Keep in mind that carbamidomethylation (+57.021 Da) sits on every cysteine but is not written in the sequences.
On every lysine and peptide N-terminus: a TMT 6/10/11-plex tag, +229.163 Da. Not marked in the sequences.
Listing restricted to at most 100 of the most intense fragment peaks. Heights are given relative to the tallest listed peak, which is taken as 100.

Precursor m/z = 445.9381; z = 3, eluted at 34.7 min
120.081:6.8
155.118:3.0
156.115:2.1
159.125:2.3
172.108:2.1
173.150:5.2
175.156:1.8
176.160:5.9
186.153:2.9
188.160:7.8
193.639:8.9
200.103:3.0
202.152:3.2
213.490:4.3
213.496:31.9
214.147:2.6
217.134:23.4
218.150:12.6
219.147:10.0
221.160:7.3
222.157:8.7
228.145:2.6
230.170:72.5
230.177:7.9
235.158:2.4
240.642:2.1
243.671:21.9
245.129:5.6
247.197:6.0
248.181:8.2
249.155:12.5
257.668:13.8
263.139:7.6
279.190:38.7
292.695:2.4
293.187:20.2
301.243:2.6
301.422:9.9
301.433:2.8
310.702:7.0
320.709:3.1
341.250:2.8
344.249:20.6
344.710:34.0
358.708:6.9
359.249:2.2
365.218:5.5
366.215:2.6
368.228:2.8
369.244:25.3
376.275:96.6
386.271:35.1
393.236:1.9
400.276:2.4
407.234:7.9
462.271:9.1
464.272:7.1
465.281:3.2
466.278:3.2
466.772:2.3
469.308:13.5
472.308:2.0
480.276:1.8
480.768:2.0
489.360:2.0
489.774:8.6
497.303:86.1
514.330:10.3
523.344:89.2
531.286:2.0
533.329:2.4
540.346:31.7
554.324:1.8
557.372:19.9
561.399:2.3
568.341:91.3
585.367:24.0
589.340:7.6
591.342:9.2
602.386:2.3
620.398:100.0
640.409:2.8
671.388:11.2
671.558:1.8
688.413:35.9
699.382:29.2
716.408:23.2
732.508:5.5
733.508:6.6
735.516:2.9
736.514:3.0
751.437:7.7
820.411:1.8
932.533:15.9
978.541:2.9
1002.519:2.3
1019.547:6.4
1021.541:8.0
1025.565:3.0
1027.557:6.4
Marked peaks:
m/z 120.081: imm. F
m/z 172.108: int QA-CO
m/z 193.639: b1++
m/z 200.103: int QA
m/z 217.134: int PF-CO
m/z 230.170: whole tag
m/z 245.129: int PF
m/z 249.155: b2-NH3++
m/z 257.668: b2++
m/z 293.187: b3++
m/z 310.702: y3++
m/z 358.708: b4++
m/z 359.249: y1-NH3+
m/z 376.275: y1+
m/z 386.271: b1+
m/z 407.234: b5++
m/z 480.768: b6++
m/z 497.303: b2-NH3+
m/z 514.330: b2+
m/z 523.344: y2+
m/z 557.372: a3+
m/z 568.341: b3-NH3+
m/z 585.367: b3+
m/z 602.386: y3-H2O+
m/z 620.398: y3+
m/z 688.413: a4+
m/z 699.382: b4-NH3+
m/z 716.408: b4+
m/z 751.437: y4+
Shortlist:
1) RQAMPFK 0.99
Modifications: only the fixed ones; Elemental formula: C55[13C]8H104N14[15N]2O13S; Theoretical neutral mass: 1334.7899 Da; Mass error: +2.0 ppm; Share of listed intensity explained: 62%; Cleavages seen: 6 of 6; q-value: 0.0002; Measured neutral mass: 1334.792 Da; Residues whose order the peaks leave open: none

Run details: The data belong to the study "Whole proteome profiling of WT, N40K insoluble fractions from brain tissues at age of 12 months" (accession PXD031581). Sample source (organism): Mus musculus. Conditions of this sample: run type: fraction series; material: hippocampus; time: 12 months of age; extract: RIPA-insoluble fraction (8 M urea, 2% SDS); tmt mix: wild type and N40K transgenic; fraction: 25. Digested with trypsin. Measured on Q Exactive HF (HCD).